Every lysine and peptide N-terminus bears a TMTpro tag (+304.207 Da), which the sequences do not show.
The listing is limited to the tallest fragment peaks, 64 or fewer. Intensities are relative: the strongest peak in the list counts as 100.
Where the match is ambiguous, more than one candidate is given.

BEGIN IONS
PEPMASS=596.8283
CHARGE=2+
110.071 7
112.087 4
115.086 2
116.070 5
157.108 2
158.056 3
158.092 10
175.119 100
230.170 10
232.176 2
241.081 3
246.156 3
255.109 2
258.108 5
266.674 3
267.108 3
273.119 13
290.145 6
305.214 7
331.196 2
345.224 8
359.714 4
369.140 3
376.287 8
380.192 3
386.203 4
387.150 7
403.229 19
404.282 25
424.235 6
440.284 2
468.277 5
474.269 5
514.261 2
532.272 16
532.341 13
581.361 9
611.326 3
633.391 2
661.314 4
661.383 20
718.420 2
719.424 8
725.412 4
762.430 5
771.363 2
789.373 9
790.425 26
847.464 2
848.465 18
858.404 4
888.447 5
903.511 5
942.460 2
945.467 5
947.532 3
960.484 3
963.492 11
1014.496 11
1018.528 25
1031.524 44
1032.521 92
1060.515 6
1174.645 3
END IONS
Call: VQEEIDR
Est. probability: 65%
Close rivals: VQEELDR - 30%
These differ only by I and L, which have the same mass.
Neutral mass: 1191.642 Da
Assignments for the first candidate:
mz,ion
175.119,y1
790.425,b4
404.282,b1
1018.528,b6
661.383,b3
403.229,y3
532.272,y4
273.119,y2-NH3
532.341,b2
158.092,y1-NH3
789.373,y6
376.287,a1
387.150,internal QEE
305.214,whole tag
290.145,y2
903.511,b5
258.108,internal QE
762.430,a4
661.314,y5
386.203,y3-NH3
112.087,Imm-R-NH3
369.140,internal QEE-H2O
771.363,y6-H2O
633.391,a3
514.261,y4-H2O
157.108,y1-H2O

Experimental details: Organism(s): Mus musculus. Sample details: strain: C57BL/6J; genotype: wild type; mixed in run: ages 6, 15, 24 and 30 months. Proteolysis: trypsin. Instrument: Orbitrap Fusion Lumos.